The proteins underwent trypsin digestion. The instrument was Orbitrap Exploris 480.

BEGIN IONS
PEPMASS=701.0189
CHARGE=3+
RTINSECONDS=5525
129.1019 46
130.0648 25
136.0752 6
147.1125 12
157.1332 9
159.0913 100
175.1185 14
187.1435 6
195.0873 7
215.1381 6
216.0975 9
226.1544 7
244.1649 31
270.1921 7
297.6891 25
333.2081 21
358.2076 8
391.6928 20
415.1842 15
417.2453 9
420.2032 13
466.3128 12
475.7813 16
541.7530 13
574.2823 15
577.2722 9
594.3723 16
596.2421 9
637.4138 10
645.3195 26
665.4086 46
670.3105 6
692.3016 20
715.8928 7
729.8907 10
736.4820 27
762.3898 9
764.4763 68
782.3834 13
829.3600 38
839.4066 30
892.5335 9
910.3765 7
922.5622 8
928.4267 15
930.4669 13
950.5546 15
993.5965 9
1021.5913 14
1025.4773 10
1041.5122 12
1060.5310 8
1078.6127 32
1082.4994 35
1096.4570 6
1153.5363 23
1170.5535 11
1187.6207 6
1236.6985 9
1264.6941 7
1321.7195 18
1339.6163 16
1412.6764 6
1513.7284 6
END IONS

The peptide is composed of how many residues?
17 residues in total.

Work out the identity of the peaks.
175.1185 -> y(1) +R, 417.2453 -> y(3) +LE, 692.3016 -> y(5) +C[+57.0215]D, 829.3600 -> y(6) +H, 415.1842 -> y(6)^2, 928.4267 -> y(7) +V, 1041.5122 -> y(8) +L, 1170.5535 -> y(9) +E, 1412.6764 -> y(11) +EL, 1513.7284 -> y(12) +T, 1060.5310 -> b(9), 1153.5363 -> y(9)-17, 577.2722 -> y(9)-17^2

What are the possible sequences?
KMTNLTELELVHC[+57.0215]DLER
Reliability: confident
Probable second peptide in the scan: RIPVQAVWAGWGHASENPK, 3+, precursor 701.70. Ions: 147.1125 -> y(1), 244.1649 -> y(2), 270.1921 -> b(2), 358.2076 -> y(3), 466.3128 -> b(4), 574.2823 -> y(5), 594.3723 -> b(5), 645.3195 -> y(6), 665.4086 -> b(6), 764.4763 -> b(7), 950.5546 -> b(8), 1021.5913 -> b(9), 1025.4773 -> y(9), 1078.6127 -> b(10), 1082.4994 -> y(10), 1264.6941 -> b(11), 1321.7195 -> b(12), 1339.6163 -> y(12)